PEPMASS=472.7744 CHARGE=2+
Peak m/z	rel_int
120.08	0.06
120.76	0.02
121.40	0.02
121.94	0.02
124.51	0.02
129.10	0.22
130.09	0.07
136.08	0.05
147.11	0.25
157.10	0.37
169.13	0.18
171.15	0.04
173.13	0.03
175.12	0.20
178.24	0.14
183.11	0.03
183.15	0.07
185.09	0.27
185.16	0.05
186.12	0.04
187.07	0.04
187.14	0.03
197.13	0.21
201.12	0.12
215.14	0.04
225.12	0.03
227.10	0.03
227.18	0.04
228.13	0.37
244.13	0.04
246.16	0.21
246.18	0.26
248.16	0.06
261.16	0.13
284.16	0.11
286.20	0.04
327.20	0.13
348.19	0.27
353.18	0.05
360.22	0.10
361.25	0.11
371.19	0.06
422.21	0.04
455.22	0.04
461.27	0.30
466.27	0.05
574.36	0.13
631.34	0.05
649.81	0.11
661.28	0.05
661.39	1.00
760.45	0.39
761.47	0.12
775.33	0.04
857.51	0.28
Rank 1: SPVSILSNK (0.99)
PTMs: none
Molecular formula: C41H73N11O14
Precursor error: +0.4 ppm
Explained intensity: 64%
Backbone bonds with an ion: 8 of 8
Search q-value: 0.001
Protein: Centromere protein J (LOC113503179, A0A7E5WL10)
Residues: 966-974
Protein's organism: Trichoplusia ni
Precursor neutral mass: 943.534 Da
Residues whose order the peaks leave open: none
Annotated peaks:
147.11	y1
261.16	y2
348.19	y3
461.27	y4
574.36	y5
661.39	y6
760.45	y7
857.51	y8
185.09	b2
284.16	b3
371.19	b4
129.10	y1-H2O
130.09	y1-NH3
244.13	y2-NH3
353.18	b4-H2O
466.27	b5-H2O
157.10	a2
169.13	int. PV-CO
173.13	int. SI-CO
183.11	int. SI-H2O
197.13	int. PV
201.12	int. SI
227.18	int. IL

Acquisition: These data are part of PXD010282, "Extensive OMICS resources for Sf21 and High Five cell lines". The study covers Spodoptera frugiperda and Trichoplusia ni. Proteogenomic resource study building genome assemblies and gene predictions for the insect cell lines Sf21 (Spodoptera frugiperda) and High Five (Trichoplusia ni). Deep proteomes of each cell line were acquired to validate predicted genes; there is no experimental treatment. Experimental condition: strain: High Five; material: cells; extract: tryptic peptides, high pH reversed-phase prefractionated; method: MaxQuant Andromeda peak list, HCD FTMS. Digestion of the proteins employed trypsin. Fragments with a clear isotope pattern were recalculated as singly charged ions.